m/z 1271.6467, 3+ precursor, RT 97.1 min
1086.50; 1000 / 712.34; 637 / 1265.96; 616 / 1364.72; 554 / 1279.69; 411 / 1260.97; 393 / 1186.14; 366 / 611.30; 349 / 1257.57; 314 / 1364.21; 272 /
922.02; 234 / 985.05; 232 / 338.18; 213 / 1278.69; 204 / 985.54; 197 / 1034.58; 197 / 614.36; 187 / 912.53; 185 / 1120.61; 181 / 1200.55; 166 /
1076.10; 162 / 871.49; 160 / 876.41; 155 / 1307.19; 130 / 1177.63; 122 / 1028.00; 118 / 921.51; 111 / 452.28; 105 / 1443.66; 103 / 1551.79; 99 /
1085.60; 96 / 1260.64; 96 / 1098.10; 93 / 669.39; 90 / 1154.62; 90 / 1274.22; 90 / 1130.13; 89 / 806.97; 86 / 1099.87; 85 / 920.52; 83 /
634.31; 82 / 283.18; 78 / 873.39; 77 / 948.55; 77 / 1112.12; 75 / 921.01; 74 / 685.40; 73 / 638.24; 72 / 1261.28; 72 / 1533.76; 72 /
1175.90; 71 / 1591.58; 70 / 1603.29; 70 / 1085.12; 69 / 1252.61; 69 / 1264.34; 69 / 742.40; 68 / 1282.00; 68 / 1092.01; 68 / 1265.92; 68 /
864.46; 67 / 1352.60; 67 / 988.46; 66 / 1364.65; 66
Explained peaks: 338.18 y2 +YR; 611.30 y4 +C(cam)L; 712.34 y5 +T; 1086.50 y8 +PNY; 1200.55 y9 +N; 1257.57 y10 +G; 1443.66 y11 +W; 873.39 y14++ +TSN; 614.36 b5; 685.40 b6 +A; 806.97 b14++; 871.49 b15++ +E; 921.01 b16++ +V; 985.05 b17++ +Q; 1034.58 b18++ +V; 1085.12 b19++ +T; 1278.69 b22++ +SNW; 1307.19 b23++ +G; 1364.21 b24++ +N; 1092.01 y18-H2O++; 1076.10 b19-H2O++; 1265.96 prec-NH3+++; 921.51 b16++ iso1; 1364.72 b24++ iso1
First choice: FKPQIANVPLVEYIEVQVTSNWGNPNYTC(cam)LYR
ID confidence: 90%
Modified residues: carbamidomethylation on C29; Chemical formula: C175H262N44O50S; Calculated mass: 3811.9032 Da; Precursor error: +3.9 ppm; Intensity explained: 56%; Residues the ladder does not order: F1-I5, N7-I14, S20-N21, P25-Y27, C29-L30, Y31-R32

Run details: Material from Adineta vaga was analysed. The sample: material: whole animal soluble protein extract. Protein digestion was performed with trypsin. Spectra were acquired on timsTOF Pro.